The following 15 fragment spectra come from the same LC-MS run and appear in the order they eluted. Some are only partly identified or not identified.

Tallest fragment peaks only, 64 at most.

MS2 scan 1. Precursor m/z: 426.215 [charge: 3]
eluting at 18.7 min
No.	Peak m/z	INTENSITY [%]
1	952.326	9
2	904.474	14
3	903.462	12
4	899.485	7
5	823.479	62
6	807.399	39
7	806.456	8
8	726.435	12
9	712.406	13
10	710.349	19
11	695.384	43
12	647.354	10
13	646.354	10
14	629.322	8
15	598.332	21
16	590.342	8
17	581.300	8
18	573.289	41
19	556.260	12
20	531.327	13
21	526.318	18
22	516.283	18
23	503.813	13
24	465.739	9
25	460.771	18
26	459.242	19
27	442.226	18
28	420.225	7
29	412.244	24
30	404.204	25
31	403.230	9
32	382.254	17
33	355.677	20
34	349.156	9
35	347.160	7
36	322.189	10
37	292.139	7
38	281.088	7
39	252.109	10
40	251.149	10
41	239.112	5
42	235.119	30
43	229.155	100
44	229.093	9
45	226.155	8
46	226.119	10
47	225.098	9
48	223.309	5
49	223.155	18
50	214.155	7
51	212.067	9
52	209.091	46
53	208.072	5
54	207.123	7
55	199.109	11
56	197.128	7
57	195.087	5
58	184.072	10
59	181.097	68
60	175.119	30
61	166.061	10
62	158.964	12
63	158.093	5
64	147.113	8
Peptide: MELEENSLRR, probability 35%
Fragment assignments: 175.119 y(1)+; 531.327 y(4)+; 903.462 y(7)+; 573.289 y(9)++; 158.093 y(1)-NH3+

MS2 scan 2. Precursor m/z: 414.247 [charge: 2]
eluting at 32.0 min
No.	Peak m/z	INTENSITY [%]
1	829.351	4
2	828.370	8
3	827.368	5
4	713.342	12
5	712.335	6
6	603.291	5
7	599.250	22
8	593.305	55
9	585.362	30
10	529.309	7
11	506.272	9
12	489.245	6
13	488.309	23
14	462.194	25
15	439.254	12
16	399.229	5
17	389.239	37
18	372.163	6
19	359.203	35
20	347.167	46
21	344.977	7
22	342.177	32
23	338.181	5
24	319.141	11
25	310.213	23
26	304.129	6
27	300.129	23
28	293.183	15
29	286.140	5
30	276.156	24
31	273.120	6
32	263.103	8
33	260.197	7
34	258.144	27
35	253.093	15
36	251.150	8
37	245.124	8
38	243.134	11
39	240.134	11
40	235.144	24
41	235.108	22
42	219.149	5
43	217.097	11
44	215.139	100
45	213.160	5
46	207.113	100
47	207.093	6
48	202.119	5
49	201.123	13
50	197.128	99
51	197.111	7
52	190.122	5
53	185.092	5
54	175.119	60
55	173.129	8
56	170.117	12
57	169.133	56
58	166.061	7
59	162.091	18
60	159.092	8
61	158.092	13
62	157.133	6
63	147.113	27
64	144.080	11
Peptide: EIPVLEK, probability 70%
Fragment assignments: 147.113 y(1)+; 276.156 y(2)+; 389.239 y(3)+; 488.309 y(4)+; 585.362 y(5)+; 293.183 y(5)++; 243.134 b(2)+; 439.254 b(4)+; 258.144 y(2)-H2O+; 215.139 a(2)+; 310.213 internal IPV
Probably mixed in: YVFDIHDGDR, 3+, precursor 412.86. Ions: 175.119 y(1)+; 347.167 y(3)+; 462.194 y(4)+; 599.250 y(5)+; 712.335 y(6)+; 827.368 y(7)+

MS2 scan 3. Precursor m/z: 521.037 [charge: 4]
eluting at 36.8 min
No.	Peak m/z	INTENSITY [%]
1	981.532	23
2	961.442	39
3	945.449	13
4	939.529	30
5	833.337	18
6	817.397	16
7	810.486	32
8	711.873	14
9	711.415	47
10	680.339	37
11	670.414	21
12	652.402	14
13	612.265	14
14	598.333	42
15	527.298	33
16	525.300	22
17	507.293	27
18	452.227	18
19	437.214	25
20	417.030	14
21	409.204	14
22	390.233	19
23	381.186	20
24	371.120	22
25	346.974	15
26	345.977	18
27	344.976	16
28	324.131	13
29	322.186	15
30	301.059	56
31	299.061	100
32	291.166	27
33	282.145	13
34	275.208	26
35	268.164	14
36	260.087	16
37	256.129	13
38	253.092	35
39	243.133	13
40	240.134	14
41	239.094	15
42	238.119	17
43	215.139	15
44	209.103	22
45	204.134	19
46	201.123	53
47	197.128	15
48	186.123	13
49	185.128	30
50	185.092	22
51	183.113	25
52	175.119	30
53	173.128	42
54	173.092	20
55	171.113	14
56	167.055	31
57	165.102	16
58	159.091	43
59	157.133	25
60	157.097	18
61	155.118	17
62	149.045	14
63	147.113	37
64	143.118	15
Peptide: LATTVGVQGDSLEVLAHDKK, probability 90%
Fragment assignments: 147.113 y(1)+; 275.208 y(2)+; 390.233 y(3)+; 527.298 y(4)+; 598.333 y(5)+; 711.415 y(6)+; 810.486 y(7)+; 939.529 y(8)+; 185.128 b(2)+; 711.873 y(13)-NH3++; 268.164 b(3)-H2O+; 525.300 b(6)-H2O+; 157.133 a(2)+; 260.087 internal GDS; 322.186 internal LAH; 324.131 internal AHD; 381.186 internal HDK; 437.214 internal LAHD; 452.227 internal AHDK

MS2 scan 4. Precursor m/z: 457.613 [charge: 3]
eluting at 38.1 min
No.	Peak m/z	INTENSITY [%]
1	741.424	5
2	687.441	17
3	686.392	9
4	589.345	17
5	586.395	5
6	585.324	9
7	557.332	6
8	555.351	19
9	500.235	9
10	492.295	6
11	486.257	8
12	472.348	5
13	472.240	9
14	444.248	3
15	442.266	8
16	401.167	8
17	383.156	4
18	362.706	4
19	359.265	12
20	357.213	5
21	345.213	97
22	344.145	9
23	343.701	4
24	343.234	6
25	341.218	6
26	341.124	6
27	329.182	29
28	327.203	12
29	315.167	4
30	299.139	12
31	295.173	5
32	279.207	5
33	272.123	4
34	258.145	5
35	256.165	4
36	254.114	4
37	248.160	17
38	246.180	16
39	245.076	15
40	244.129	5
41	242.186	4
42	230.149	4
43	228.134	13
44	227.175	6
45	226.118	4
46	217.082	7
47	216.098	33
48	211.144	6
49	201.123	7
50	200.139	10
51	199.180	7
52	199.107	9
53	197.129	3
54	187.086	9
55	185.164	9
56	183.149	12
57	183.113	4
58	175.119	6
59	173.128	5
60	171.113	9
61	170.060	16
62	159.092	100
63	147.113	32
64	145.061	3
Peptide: unassigned

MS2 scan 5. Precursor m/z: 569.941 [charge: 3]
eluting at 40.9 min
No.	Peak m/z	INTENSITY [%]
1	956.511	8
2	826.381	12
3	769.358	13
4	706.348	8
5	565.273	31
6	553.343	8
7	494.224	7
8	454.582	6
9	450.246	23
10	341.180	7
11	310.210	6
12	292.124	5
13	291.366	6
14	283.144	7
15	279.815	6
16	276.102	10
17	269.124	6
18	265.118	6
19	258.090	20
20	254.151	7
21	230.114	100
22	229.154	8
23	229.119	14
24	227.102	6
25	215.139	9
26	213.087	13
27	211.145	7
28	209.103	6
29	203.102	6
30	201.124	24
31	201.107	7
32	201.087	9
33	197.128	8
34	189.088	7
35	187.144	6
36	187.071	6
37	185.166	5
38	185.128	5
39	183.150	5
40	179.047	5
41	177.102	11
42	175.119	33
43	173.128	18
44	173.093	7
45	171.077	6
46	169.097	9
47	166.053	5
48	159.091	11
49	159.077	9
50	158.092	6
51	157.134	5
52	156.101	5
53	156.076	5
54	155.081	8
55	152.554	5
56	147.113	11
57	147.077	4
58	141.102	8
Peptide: LGLHADSSTGGFDFQR, probability 90%
Fragment assignments: 175.119 y(1)+; 450.246 y(3)+; 565.273 y(4)+; 283.144 y(4)++; 769.358 y(6)+; 826.381 y(7)+; 158.092 y(1)-NH3+

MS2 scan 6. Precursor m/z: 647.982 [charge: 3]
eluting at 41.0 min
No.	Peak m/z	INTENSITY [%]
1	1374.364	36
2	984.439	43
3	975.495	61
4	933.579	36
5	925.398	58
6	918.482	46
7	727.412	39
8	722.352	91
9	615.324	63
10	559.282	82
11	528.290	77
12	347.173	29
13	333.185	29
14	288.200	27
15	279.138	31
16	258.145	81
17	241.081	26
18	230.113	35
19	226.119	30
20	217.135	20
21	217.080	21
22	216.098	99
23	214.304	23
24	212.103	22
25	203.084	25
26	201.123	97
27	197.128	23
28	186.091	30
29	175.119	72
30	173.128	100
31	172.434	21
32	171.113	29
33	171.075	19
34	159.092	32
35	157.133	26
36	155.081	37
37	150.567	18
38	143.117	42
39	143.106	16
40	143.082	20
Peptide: RSTVDYFDETLSPQQR, probability 90%
Fragment assignments: 175.119 y(1)+; 528.290 y(4)+; 615.324 y(5)+; 559.282 b(5)+; 722.352 b(6)+; 984.439 b(8)+

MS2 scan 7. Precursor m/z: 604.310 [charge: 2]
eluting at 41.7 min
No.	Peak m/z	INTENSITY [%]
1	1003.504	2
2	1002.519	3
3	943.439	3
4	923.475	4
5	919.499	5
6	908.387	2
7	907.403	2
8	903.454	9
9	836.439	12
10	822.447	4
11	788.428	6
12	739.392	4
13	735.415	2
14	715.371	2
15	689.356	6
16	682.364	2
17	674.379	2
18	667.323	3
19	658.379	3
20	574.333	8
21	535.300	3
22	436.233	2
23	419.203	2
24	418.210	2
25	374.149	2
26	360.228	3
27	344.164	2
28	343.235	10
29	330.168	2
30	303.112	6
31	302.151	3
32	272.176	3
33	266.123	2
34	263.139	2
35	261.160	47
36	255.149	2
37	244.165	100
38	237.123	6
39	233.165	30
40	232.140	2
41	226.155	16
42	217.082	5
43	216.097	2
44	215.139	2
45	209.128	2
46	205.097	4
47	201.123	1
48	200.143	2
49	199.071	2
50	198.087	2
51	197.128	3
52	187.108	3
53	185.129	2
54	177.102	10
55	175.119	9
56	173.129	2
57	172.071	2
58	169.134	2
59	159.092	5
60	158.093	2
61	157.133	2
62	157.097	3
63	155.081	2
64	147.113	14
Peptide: GVQSPGFVFNR, probability 90%
Fragment assignments: 175.119 y(1)+; 436.233 y(3)+; 535.300 y(4)+; 682.364 y(5)+; 739.392 y(6)+; 836.439 y(7)+; 923.475 y(8)+; 157.097 b(2)+; 158.093 y(1)-NH3+; 419.203 y(3)-NH3+

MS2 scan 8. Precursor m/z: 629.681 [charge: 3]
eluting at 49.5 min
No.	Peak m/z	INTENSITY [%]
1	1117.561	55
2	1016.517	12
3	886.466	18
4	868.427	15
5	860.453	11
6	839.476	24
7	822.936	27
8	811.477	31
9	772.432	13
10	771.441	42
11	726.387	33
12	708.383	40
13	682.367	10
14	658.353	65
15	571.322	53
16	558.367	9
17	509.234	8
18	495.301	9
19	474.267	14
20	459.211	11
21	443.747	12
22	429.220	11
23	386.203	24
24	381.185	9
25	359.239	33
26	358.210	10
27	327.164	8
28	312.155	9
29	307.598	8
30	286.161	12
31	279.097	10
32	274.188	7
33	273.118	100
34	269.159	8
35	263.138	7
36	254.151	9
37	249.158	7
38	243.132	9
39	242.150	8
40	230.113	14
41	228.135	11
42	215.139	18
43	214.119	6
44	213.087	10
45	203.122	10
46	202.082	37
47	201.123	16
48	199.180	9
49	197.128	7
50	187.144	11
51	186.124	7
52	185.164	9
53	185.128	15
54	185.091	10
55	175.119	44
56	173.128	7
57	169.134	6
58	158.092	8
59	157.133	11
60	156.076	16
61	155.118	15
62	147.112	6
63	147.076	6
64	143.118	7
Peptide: none found

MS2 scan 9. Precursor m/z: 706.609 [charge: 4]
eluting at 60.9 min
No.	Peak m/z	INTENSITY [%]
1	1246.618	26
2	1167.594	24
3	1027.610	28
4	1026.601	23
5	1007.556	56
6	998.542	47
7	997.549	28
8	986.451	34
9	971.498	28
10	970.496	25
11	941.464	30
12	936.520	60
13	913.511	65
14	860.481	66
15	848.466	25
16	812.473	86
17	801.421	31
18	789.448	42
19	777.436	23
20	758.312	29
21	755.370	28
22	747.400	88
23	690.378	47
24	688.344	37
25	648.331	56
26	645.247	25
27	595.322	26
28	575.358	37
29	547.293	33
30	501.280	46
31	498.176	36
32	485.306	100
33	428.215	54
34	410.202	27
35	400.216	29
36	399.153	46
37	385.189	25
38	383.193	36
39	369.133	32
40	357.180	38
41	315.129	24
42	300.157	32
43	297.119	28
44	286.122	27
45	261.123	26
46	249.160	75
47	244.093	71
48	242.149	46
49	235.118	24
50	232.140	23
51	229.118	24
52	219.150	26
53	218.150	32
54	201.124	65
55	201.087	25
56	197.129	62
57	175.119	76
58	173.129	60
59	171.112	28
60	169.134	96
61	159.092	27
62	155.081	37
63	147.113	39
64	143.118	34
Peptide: SLVGHTGPVTC(cam)LQFDDVHLVTGSLDR, probability 90%
Fragment assignments: 175.119 y(1)+; 547.293 y(5)+; 648.331 y(6)+; 747.400 y(7)+; 860.481 y(8)+; 997.549 y(9)+; 201.124 b(2)+; 595.322 b(6)+; 848.466 b(9)+; 1167.594 b(22)++; 173.129 a(2)+

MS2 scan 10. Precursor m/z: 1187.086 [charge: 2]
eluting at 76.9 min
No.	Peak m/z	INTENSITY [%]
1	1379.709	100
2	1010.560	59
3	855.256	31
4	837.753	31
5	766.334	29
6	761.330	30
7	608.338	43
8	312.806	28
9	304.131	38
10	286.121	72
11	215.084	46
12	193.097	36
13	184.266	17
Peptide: MTALGYEIDPTSSGTLQNSLFK, probability 60%
Fragment assignments: 608.338 y(5)+; 1379.709 y(13)+; 304.131 b(3)+; 766.334 b(7)+; 215.084 b(2)-H2O+; 286.121 b(3)-H2O+

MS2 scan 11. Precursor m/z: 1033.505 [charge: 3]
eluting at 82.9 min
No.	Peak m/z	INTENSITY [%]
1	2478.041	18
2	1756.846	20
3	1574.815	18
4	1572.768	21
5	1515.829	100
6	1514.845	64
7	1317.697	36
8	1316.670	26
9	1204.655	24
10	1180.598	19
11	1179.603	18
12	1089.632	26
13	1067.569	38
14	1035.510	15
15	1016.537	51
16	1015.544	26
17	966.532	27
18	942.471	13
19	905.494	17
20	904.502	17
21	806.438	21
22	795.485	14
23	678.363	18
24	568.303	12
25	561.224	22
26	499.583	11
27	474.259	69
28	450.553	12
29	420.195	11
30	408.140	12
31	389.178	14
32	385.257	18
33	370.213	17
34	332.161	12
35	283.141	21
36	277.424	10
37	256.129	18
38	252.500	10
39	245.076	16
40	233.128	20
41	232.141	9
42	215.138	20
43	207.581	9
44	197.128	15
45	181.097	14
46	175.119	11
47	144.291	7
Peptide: DEPRLELLTPANYDEYPYAGFGIPTEK, probability 60%
Fragment assignments: 474.259 y(4)+; 1179.603 y(11)+; 245.076 b(2)+; 966.532 b(8)+; 1067.569 b(9)+; 1756.846 b(15)+; 1180.598 y(11)+ 13C

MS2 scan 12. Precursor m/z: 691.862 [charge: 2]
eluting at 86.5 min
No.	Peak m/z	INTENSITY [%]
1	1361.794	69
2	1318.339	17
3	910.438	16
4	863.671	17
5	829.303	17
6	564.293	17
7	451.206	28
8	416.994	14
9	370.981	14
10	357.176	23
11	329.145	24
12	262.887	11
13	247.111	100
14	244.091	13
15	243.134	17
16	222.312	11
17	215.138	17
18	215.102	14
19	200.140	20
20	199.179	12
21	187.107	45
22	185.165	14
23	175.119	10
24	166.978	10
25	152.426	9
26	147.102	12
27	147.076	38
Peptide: unassigned

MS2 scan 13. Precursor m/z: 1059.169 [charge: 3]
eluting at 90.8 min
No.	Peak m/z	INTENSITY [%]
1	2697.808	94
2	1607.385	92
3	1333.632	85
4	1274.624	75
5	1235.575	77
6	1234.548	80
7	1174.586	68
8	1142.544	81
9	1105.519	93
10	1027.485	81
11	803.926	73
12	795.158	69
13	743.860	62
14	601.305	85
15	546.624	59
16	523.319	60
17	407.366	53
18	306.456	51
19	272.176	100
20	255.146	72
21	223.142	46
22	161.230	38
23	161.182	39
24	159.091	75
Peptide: WINSEPEAQREFGNALVEMMLEAGSNPR, probability 60%
Fragment assignments: 272.176 y(2)+; 601.305 y(6)+; 1105.519 y(10)+; 1234.548 y(11)+; 1333.632 y(12)+; 255.146 y(2)-NH3+; 1027.485 b(18)-NH3++; 159.091 immonium W

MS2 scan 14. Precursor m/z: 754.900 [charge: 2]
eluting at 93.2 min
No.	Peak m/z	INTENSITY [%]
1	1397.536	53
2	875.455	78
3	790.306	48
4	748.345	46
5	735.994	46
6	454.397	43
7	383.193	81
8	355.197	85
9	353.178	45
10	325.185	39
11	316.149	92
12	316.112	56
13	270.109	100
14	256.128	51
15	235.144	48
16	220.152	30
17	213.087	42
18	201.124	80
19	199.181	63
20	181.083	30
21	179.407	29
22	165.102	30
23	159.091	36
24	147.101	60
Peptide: unknown

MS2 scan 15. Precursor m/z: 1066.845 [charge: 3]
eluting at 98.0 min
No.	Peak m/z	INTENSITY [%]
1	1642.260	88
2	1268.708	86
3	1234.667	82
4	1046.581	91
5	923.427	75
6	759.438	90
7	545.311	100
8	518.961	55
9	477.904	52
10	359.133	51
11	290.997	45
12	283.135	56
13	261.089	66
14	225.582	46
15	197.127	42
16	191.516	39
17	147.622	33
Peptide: EVMELEDTDVGEFELLDSTSSLTLEQIR, probability 60%
Fragment assignments: 545.311 y(4)+; 759.438 y(6)+; 1046.581 y(9)+; 1234.667 y(11)+

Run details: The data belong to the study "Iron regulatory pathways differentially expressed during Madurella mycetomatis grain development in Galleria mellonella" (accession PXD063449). Sample from Madurella mycetomatis. Sample conditions: strain: MM55; material: mycelia; treatment: iron limitation; time: 7 days; medium: iron-deplete yeast nitrogen base with glucose and glutamine, pH 6.5; extract: SDS lysate, FASP tryptic digest. Protease for the digest: trypsin. Instrument = Q Exactive; fragmentation = HCD.